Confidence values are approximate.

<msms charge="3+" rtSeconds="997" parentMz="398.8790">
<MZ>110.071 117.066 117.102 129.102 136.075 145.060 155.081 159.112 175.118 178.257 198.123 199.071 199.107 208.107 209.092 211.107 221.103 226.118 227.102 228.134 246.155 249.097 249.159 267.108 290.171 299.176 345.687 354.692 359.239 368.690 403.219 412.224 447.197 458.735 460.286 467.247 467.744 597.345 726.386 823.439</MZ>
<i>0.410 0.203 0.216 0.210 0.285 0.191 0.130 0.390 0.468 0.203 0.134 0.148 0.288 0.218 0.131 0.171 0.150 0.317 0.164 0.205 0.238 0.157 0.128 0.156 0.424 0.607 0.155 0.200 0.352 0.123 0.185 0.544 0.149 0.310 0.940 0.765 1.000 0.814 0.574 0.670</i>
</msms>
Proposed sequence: GSVQPEHTLAR
Assignment confidence: 99%
Could also be: none close
Mods: none | Bond coverage: 8 of 10
Peak annotations:
* 175.118 = y1+
* 246.155 = y2+
* 359.239 = y3+
* 460.286 = y4+
* 597.345 = y5+
* 299.176 = y5++
* 726.386 = y6+
* 823.439 = y7+
* 412.224 = y7++
* 145.060 = b2+
* 290.171 = y5-H2O++
* 354.692 = y6-H2O++
* 403.219 = y7-H2O++
* 467.247 = y8-H2O++
* 467.744 = y8-NH3++
* 226.118 = b3-H2O+
* 117.066 = a2+
* 199.107 = int. PE-CO
* 209.092 = int. PE-H2O
* 227.102 = int. PE
* 228.134 = int. VQ
* 249.097 = int. EH-H2O
* 267.108 = int. EH
* 110.071 = Imm-H

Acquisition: Proteins were subjected to digestion with trypsin. Run on Orbitrap Fusion Lumos, fragmented with HCD.